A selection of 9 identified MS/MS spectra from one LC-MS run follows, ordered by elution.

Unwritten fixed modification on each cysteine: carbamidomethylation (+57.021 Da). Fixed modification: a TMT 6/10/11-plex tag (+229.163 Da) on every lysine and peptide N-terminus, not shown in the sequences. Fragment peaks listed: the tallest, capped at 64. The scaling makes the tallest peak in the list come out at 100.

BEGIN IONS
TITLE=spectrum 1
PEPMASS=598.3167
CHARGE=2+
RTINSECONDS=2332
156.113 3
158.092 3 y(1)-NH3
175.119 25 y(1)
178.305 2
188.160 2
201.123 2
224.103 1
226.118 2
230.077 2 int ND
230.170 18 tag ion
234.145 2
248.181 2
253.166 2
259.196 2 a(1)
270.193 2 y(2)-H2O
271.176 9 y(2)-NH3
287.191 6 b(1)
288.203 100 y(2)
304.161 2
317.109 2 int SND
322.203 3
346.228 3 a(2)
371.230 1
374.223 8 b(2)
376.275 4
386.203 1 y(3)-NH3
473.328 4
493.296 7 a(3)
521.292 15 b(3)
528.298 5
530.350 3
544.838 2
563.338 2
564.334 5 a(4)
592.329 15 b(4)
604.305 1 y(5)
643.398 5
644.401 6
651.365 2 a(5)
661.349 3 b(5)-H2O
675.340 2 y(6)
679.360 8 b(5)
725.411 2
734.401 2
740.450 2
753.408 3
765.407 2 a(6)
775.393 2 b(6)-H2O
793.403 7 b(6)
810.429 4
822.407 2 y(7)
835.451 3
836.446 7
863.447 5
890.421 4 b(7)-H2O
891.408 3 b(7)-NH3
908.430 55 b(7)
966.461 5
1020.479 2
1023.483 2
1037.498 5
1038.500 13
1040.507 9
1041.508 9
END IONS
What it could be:
1) GSFASNDIR 99%
Chemical formula: C48[13C]4H83N14[15N]O17; Monoisotopic mass: 1194.6196 Da; Error: -0.6 ppm; Backbone bonds with an ion: 8 of 8; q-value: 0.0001

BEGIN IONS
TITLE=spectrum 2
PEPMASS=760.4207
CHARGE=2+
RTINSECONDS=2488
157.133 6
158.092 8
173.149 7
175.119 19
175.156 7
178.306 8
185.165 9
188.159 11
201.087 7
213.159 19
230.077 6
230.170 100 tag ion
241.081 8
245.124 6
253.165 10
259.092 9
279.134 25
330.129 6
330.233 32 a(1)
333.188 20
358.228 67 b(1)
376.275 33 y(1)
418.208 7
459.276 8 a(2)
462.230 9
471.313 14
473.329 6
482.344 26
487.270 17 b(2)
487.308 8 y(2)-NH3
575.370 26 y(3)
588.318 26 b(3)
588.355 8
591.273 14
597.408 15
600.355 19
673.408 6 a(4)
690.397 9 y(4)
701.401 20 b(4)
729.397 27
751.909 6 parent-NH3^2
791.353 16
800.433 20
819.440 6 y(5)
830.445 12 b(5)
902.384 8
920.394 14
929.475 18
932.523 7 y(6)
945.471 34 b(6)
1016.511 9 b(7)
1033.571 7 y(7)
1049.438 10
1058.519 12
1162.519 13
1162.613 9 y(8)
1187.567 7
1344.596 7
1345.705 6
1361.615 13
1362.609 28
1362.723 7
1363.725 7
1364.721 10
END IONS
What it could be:
1) QETIEDAQK 99%
Chemical formula: C59[13C]8H112N14[15N]2O23; Monoisotopic mass: 1518.8295 Da; Error: -1.8 ppm; Backbone bonds with an ion: 8 of 8; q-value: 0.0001
Probable co-eluting peptide: QLEEAEEEASR, charge 2, m/z 760.38; its peaks: y(1) 175.119, y(3) 333.188, y(4) 462.230, b(2) 471.313, y(5) 591.273, b(3) 600.355, b(4) 729.397, y(7) 791.353, b(5) 800.433, y(8) 920.394, b(6) 929.475, y(9) 1049.438, b(7) 1058.519, y(10) 1162.519, b(8) 1187.567

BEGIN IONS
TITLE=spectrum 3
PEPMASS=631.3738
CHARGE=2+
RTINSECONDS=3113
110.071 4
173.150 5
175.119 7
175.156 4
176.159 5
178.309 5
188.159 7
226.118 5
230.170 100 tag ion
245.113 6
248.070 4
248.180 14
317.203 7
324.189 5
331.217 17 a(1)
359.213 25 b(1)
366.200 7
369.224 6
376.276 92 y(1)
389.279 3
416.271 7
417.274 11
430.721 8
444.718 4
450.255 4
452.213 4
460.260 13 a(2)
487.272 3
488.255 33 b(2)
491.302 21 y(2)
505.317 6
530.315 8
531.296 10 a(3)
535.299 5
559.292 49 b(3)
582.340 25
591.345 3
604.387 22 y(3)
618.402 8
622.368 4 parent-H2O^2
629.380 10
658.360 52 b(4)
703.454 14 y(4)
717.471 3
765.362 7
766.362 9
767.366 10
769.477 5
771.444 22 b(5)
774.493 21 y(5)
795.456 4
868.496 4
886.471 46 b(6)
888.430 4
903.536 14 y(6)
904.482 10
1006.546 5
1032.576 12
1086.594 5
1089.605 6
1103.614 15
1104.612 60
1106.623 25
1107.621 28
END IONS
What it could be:
1) EEAVIDK 95%
Chemical formula: C50[13C]8H98N10[15N]2O18; Monoisotopic mass: 1260.7331 Da; Error: -0.1 ppm; Backbone bonds with an ion: 6 of 6; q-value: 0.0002

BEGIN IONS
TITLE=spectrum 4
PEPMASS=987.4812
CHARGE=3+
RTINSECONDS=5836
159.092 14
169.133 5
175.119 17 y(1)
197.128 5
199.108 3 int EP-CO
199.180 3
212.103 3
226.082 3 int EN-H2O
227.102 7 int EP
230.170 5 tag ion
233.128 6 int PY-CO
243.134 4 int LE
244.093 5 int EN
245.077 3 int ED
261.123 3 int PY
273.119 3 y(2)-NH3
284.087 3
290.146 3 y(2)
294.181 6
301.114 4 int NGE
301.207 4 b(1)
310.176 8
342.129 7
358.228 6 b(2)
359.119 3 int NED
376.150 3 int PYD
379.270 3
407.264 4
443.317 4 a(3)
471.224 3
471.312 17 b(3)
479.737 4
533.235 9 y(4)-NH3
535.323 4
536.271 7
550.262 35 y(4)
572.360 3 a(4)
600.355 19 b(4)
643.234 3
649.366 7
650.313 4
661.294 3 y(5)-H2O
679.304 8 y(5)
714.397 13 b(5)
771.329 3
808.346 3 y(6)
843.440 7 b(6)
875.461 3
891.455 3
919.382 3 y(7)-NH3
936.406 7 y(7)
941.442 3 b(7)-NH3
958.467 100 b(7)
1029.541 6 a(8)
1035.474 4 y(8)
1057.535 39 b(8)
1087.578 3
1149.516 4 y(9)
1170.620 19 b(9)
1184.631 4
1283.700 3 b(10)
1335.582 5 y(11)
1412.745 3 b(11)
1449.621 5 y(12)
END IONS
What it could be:
1) AGLENEDVIIEVNGENVQEEPYDR 99%
Chemical formula: C123[13C]4H199N32[15N]O48; Monoisotopic mass: 2959.4250 Da; Error: -1.1 ppm; Backbone bonds with an ion: 21 of 23; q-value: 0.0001

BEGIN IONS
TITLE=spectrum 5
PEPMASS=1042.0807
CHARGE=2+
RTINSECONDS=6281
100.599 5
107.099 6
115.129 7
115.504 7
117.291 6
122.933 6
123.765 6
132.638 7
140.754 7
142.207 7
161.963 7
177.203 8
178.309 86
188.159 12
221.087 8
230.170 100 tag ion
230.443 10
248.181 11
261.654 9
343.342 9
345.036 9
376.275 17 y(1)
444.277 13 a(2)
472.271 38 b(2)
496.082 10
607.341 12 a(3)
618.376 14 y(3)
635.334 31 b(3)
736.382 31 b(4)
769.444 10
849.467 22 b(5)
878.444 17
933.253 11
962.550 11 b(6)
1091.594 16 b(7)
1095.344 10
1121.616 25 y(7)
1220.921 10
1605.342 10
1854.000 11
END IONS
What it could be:
1) NQYTLIEFNLNQK 99%
Chemical formula: C89[13C]8H153N21[15N]2O27; Monoisotopic mass: 2082.1515 Da; Error: -2.2 ppm; Backbone bonds with an ion: 8 of 12; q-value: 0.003

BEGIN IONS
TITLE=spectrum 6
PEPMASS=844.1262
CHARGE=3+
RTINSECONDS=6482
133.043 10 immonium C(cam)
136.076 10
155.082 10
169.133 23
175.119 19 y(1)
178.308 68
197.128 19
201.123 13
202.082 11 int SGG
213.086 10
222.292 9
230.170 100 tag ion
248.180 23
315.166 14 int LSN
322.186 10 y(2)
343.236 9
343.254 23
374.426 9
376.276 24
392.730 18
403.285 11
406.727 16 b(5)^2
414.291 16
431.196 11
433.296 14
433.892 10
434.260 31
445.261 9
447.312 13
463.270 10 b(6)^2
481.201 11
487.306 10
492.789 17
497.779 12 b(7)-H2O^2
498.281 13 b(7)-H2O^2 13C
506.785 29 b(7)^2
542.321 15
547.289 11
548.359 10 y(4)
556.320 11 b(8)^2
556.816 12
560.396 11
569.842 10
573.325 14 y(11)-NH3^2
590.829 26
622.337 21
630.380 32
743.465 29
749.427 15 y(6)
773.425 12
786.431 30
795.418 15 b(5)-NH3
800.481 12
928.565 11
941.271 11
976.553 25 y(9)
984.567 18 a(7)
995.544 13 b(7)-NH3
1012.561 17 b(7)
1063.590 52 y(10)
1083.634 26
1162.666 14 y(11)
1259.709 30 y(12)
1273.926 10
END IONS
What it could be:
1) ARPEELSVCPVSGGLSNLLFR 99%
Chemical formula: C108[13C]4H185N30[15N]O33S; Monoisotopic mass: 2529.3576 Da; Error: -0.3 ppm; Backbone bonds with an ion: 12 of 20; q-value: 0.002

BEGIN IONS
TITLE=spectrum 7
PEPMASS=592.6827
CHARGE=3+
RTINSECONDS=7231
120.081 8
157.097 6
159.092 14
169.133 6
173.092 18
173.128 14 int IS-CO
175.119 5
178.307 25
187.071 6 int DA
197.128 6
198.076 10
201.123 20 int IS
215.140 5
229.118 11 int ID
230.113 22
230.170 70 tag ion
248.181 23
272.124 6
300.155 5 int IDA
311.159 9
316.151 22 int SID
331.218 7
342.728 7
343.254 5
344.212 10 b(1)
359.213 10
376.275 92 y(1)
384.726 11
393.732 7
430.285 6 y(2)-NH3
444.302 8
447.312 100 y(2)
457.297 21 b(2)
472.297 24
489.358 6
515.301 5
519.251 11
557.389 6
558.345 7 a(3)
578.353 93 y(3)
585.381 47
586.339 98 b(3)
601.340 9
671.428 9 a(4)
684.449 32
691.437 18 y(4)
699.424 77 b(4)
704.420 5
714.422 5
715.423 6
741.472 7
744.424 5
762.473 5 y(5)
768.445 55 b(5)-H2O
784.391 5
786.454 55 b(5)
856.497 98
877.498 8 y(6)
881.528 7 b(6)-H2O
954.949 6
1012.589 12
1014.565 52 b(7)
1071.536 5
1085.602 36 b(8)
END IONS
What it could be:
1) NLEISIDALMAK 99%
Chemical formula: C73[13C]8H140N16[15N]2O23S; Monoisotopic mass: 1775.0269 Da; Error: -0.3 ppm; Backbone bonds with an ion: 11 of 11; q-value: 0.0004

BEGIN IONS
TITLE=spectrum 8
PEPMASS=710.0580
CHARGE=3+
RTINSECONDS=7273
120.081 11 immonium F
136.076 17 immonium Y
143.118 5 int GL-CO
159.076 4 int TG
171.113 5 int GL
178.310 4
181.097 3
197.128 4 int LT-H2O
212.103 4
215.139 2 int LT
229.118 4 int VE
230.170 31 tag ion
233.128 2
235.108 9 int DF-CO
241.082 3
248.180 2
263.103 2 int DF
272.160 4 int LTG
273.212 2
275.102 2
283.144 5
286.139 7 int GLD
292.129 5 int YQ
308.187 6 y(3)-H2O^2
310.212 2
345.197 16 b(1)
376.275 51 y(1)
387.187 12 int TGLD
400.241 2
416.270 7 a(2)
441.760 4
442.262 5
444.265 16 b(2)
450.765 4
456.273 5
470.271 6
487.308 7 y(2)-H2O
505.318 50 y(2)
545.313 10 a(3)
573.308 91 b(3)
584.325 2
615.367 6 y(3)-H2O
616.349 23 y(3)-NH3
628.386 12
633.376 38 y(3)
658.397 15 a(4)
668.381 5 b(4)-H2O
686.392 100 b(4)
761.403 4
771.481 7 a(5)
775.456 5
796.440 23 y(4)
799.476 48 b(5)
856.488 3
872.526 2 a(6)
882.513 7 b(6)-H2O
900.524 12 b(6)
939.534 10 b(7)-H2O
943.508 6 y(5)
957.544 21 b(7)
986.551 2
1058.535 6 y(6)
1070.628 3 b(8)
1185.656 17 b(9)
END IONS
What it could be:
1) DVELLTGLDFYQEK 99%
Chemical formula: C92[13C]8H156N18[15N]2O30; Monoisotopic mass: 2127.1505 Da; Error: +0.8 ppm; Backbone bonds with an ion: 13 of 13; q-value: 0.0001

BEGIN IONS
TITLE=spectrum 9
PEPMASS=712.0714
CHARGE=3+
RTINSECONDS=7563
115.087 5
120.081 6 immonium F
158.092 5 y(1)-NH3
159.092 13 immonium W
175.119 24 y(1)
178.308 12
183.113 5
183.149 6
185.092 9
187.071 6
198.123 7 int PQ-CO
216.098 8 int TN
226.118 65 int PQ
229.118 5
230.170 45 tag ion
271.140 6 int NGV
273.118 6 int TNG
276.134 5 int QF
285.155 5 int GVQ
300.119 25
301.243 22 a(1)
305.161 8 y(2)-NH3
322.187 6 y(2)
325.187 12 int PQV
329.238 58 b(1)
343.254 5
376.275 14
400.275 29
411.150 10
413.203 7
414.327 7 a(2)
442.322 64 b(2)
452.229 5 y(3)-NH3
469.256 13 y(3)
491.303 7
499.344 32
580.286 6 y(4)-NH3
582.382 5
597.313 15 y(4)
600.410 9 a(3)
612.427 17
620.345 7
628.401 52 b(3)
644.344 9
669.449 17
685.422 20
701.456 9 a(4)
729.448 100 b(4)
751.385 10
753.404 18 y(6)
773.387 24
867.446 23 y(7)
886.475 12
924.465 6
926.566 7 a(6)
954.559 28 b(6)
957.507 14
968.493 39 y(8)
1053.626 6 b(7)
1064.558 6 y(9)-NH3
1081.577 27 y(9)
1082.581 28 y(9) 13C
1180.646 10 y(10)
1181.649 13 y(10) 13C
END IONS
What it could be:
1) VLWTPQVLTNGVQFFR 99%
Chemical formula: C99[13C]4H157N24[15N]O24; Monoisotopic mass: 2133.1938 Da; Error: -0.7 ppm; Backbone bonds with an ion: 13 of 15; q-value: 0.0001
Probable co-eluting peptide: DLADELALVDVMEDK, charge 3, m/z 712.05; its peaks: y(1) 376.275, y(2) 491.303, y(3) 620.345, b(4) 644.344, y(4) 751.385, b(5) 773.387, b(6) 886.475, b(7) 957.507

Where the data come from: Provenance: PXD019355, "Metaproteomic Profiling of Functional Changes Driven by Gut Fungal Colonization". The sample analysed here came from Mus musculus. Experimental condition: material: jejunal tissue. Protein cleavage by trypsin. Instrument: Orbitrap Fusion Lumos (fragmentation by HCD).